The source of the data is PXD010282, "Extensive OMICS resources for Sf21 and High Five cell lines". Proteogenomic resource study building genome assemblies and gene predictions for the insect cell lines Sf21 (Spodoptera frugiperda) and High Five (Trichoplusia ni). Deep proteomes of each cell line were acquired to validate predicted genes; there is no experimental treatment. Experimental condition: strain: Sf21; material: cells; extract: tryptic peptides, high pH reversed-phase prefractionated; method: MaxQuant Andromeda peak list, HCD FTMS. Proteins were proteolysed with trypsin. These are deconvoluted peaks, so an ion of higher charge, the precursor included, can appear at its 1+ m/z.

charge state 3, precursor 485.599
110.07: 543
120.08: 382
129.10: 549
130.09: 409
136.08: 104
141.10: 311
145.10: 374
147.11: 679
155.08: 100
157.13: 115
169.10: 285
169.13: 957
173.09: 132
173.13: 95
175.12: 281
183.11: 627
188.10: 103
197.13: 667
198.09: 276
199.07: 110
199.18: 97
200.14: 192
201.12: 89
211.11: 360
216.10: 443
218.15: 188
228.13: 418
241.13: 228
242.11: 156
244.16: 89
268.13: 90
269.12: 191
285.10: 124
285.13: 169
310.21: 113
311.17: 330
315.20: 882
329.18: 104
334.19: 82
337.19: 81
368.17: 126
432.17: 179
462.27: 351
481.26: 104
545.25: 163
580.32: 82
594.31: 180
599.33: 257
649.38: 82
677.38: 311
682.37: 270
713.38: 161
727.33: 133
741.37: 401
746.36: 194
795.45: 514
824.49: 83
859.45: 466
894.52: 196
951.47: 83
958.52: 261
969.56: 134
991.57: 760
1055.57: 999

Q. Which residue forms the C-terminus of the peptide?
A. K (lysine).

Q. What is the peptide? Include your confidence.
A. LNTAPVIM(ox)HFPAK
How sure: very strong, 99%

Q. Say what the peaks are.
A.
y9: 1055.57
y3: 315.20
y9-CH4SO: 991.57
y1: 147.11
y1-H2O: 129.10
imm H: 110.07
y7-CH4SO: 795.45
y7: 859.45
b2: 228.13
y1-NH3: 130.09
int PVIM(ox)HF: 741.37
imm F: 120.08
b2-NH3: 211.11
y4: 462.27
b3-H2O: 311.17
y6-CH4SO: 682.37
y8: 958.52
y5: 599.33
y8-CH4SO: 894.52
y6: 746.36
a2: 200.14
y2: 218.15
int PVIM(ox)H: 594.31
int M(ox)HF: 432.17
int IM(ox)HF: 545.25
int PVI: 310.21
b3: 329.18
y2-NH3: 201.12

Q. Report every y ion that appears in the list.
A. y1, y2, y3, y4, y5, y6, y7, y8 and y9.